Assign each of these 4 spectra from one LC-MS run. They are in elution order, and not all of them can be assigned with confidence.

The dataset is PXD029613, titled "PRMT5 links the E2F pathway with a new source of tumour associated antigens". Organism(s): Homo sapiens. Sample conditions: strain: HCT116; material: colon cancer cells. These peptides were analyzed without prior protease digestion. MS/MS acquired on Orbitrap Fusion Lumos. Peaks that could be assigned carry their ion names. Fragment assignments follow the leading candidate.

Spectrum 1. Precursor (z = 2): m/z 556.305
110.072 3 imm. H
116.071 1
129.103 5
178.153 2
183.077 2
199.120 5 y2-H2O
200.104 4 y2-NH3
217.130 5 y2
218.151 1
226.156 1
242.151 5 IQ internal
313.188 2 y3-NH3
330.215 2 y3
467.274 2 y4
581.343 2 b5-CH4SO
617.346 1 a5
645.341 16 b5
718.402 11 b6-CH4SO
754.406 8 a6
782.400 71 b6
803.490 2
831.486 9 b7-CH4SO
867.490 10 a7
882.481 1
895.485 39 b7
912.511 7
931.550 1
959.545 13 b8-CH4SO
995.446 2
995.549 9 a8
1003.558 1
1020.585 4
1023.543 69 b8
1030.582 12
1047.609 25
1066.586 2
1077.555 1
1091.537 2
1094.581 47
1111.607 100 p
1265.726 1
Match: M[+15.9949]REIVHIQA-[-0.9840] (0.50); alternatively M[+15.9949]REIVHLQA-[-0.9840] (0.50)
The sequence fits with Ile and with Leu.
Measured neutral mass: 1110.595 Da

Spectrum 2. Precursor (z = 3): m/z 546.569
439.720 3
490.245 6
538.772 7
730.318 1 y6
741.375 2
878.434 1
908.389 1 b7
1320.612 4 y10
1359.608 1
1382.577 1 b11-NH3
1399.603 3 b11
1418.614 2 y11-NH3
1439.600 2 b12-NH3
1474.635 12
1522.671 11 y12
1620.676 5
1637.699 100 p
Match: DSDRYRDGYRDGY (0.90)
Measured neutral mass: 1636.685 Da

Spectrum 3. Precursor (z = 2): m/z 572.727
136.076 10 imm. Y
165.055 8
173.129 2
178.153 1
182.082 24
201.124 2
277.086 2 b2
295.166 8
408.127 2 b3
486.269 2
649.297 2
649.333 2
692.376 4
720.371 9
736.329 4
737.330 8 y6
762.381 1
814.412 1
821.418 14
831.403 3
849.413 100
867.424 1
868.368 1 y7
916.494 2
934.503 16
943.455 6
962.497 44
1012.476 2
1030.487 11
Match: M[+15.9949]EMPSFYSH (0.90)
Measured neutral mass: 1143.439 Da
Probably co-isolated: LSERYAELY/2 at m/z 572.29, with 182.082 y1; 201.124 b2; 295.166 y2; 486.269 b4; 649.333 b5; 720.371 b6; 814.412 y6; 849.413 b7; 943.455 y7; 962.497 b8; 1030.487 y8

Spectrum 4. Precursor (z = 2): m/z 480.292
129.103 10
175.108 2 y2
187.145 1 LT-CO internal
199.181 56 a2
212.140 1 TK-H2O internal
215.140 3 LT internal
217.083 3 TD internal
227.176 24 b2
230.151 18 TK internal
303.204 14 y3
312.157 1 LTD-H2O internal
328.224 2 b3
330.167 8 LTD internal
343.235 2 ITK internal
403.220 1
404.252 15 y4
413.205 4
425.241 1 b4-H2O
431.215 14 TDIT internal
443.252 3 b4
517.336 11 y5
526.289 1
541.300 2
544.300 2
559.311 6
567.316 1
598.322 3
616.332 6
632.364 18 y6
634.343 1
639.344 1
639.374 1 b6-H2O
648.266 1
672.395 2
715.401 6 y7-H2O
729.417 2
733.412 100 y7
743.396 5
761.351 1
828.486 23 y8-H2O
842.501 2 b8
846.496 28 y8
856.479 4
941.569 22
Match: ILTDITKGV (0.99)
Measured neutral mass: 958.569 Da